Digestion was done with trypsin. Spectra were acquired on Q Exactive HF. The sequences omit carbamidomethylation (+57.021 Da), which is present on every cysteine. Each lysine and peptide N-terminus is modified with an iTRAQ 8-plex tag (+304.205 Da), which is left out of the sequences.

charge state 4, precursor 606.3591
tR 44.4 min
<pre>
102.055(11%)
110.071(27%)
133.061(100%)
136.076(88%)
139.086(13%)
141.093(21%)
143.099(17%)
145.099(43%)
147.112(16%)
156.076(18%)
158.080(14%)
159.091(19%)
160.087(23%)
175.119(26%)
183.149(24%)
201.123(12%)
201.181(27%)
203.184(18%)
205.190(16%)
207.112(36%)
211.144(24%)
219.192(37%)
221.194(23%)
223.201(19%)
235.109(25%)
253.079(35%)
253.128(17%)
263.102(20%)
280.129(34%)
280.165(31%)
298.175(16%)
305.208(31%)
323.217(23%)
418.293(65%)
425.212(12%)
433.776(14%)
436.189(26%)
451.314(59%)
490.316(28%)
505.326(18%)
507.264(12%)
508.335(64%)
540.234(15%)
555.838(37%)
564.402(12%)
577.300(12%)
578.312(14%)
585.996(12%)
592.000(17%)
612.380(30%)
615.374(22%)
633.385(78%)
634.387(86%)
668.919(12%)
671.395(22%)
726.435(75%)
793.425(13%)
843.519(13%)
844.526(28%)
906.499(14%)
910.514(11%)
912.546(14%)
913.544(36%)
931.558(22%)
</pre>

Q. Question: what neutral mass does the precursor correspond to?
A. M = (m/z − 1.00728) × 4 = 2421.407 Da.

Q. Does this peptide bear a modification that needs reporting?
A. No.

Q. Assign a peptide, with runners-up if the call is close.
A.
1. KEIMLLDVNSYGK (0.99)

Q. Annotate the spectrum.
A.
- Y immonium, 136.076
- b7++, 726.435
- y2, 508.335
- y1, 451.314
- b4++, 555.838
- tag ion, 305.208
- b5++, 612.380
- b3++, 490.316
- y3, 671.395
- b2++, 433.776
- b6++, 668.919
- E immonium, 102.055

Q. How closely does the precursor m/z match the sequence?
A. Theoretical m/z 606.3590; mass error +0.1 ppm.

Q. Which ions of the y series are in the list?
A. y1, y2 and y3.

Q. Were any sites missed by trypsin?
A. After K1; 1 in total.